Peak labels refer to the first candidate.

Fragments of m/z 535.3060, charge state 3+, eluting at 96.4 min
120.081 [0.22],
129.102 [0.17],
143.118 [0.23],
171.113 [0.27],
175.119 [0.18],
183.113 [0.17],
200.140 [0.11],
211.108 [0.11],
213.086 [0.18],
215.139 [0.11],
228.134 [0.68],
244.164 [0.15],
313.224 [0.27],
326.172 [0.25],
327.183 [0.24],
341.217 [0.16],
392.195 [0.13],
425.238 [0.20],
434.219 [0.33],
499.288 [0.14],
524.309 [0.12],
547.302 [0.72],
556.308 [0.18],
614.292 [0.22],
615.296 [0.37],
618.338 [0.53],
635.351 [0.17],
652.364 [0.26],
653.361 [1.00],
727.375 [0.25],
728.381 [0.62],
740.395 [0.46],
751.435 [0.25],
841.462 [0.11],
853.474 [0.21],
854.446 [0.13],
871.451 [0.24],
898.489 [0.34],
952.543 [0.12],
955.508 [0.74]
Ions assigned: 244.164 y2 +PK, 499.288 y5 +PGT, 556.308 y6 +G, 653.361 y7 +P, 327.183 y7^2+, 740.395 y8 +S, 853.474 y9 +L, 952.543 y10 +V, 228.134 b2 +LN, 652.364 b6, 751.435 b7 +V, 129.102 y1-18, 211.108 b2-17, 200.140 a2, 326.172 int(PDL), 425.238 int(PDLV), 524.309 int(PDLVV)
Call: LNPDLVVLSPGPGTPK, very high
PTMs: none; Elemental formula: C73H122N18O22; Precursor mass error: -1.2 ppm; Backbone bonds with an ion: 8 of 15; Residues whose order the peaks leave open: L1-N2, P3-V6, P12-T14, P15-K16

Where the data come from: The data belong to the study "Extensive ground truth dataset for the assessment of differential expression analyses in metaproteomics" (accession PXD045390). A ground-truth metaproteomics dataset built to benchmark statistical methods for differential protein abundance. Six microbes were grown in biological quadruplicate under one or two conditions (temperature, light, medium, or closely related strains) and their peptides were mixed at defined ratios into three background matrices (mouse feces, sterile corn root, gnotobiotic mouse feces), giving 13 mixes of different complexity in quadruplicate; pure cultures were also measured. Peptides were generated by digestion with trypsin. Instrument: Orbitrap Exploris 480, HCD.